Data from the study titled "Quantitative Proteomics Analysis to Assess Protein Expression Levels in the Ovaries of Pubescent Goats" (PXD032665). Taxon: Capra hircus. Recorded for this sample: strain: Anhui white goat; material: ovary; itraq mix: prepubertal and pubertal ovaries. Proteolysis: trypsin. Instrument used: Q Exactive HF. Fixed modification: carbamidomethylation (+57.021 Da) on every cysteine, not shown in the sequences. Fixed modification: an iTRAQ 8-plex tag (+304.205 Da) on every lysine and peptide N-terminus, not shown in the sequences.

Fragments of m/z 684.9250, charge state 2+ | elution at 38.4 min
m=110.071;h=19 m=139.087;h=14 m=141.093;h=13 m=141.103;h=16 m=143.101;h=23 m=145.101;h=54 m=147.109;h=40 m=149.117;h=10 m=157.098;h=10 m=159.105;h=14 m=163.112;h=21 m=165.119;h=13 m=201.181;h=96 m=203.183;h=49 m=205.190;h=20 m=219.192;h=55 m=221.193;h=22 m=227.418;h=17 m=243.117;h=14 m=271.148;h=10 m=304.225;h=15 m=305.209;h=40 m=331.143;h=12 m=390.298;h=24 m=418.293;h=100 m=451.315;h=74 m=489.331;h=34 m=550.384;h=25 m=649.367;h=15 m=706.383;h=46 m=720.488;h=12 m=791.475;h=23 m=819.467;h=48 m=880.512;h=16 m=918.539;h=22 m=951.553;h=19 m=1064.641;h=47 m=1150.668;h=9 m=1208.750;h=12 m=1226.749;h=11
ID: LACGLVK (confidence 99%)
Mods: only the fixed ones
Chemical formula: C47[13C]14H109N15[15N]2O15S
Theoretical neutral mass: 1367.8420 Da
Explained intensity: 45%
Cleavages seen: 6 of 6
Order taken from the database: none
Marked peaks: whole tag = 305.209 | int CGL = 331.143 | a1 = 390.298 | b1 = 418.293 | y1 = 451.315 | b2 = 489.331 | y2 = 550.384 | b3 = 649.367 | b4 = 706.383 | y4 = 720.488 | a5 = 791.475 | b5 = 819.467 | y5 = 880.512 | b6 = 918.539 | y6 = 951.553